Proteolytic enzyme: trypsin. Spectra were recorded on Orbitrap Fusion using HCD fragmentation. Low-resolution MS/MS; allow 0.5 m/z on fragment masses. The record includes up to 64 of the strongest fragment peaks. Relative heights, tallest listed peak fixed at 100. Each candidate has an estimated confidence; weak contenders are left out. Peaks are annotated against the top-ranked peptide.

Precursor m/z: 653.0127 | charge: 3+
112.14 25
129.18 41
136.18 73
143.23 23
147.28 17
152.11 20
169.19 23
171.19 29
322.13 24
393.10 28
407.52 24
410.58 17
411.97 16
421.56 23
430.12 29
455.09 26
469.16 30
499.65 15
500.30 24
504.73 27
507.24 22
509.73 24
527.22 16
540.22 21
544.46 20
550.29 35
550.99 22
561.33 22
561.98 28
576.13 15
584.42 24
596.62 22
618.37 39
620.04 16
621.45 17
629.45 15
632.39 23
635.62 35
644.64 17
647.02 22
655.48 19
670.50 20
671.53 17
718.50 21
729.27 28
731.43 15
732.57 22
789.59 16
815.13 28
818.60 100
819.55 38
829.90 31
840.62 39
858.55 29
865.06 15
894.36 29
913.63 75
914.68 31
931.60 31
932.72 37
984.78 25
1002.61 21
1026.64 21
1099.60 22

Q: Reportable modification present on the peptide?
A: No modifications to list.

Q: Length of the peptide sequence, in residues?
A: Number of residues: 19.

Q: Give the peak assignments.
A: 129.18 is y1-H2O, 143.23 is a2, 147.28 is y1, 171.19 is b2, 550.29 is y10 2+, 561.33 is b12-H2O 2+, 618.37 is y5, 670.50 is b14 2+ or y13-H2O 2+, 731.43 is y6, 818.60 is y7, 819.55 is y7 13C, 829.90 is y16 2+, 858.55 is b9, 894.36 is y17 2+, 913.63 is y8-H2O, 914.68 is y8-H2O 13C, 931.60 is y8, 1002.61 is y9, 1026.64 is b11, 1099.60 is y10

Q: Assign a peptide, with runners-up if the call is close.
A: VAEKDGGNSPAISLDDIKK
How sure: high, 99%

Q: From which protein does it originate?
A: Transketolase (tkt, A0AAX3WE77), residues 92 to 110.

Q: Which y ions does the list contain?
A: y1, y5, y6, y7, y8, y9, y10, y16 and y17.

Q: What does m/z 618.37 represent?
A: The ion y5 gives the peak at m/z 618.37; it corresponds to the last 5 residues (DDIKK), charge 1+.

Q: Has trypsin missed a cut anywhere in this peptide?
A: 2 altogether: after K4 and K18.